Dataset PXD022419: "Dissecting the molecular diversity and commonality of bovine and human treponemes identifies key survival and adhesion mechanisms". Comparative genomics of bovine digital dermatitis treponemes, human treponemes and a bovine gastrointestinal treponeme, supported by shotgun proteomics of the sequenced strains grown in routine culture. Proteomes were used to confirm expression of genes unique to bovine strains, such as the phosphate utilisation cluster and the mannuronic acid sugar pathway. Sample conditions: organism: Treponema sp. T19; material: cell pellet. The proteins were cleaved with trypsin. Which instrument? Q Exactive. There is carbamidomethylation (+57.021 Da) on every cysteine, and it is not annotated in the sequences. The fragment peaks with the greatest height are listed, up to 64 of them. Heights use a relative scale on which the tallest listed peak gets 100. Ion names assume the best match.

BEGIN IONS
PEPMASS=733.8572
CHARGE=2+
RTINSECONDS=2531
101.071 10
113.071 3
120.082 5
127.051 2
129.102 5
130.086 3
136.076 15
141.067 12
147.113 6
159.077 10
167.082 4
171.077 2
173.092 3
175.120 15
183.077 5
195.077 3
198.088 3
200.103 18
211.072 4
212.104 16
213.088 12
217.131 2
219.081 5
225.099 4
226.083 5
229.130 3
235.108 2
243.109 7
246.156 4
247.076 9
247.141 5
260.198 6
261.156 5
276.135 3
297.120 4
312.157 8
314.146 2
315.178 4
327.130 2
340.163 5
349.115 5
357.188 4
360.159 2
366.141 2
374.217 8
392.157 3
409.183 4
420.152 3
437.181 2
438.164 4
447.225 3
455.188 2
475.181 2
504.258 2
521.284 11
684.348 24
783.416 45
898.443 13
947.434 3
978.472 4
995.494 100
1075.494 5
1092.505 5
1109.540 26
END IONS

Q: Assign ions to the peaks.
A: 175.120 y1 +R | 246.156 y2 +A | 374.217 y3 +Q | 521.284 y4 +F | 684.348 y5 +Y | 783.416 y6 +V | 898.443 y7 +D | 995.494 y8 +P | 1109.540 y9 +N | 159.077 b2 +GT | 229.130 y2-NH3 | 357.188 y3-NH3 | 504.258 y4-NH3 | 978.472 y8-NH3 | 1092.505 y9-NH3 | 141.067 b2-H2O | 212.104 b3-H2O | 340.163 b4-H2O | 455.188 b5-NH3 | 1075.494 b10-H2O | 173.092 int. TA | 200.103 int. AQ | 213.088 int. PD | 243.109 int. QN | 276.135 int. FQ | 312.157 int. PDV | 314.146 int. AQN | 327.130 int. NPD | 101.071 Imm-Q | 120.082 Imm-F | 136.076 Imm-Y

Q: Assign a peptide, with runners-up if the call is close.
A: GTAQNPDVYFQAR
Estimated confidence: 0.99

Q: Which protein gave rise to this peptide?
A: Pyruvate:ferredoxin (Flavodoxin) oxidoreductase (HMPREF9195_00206, A0AA87NRN2, Treponema medium), residues 218 to 230.

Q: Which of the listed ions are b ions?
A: b2.

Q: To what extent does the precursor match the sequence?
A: The theoretical m/z is 733.8548, which gives an error of +3.3 ppm.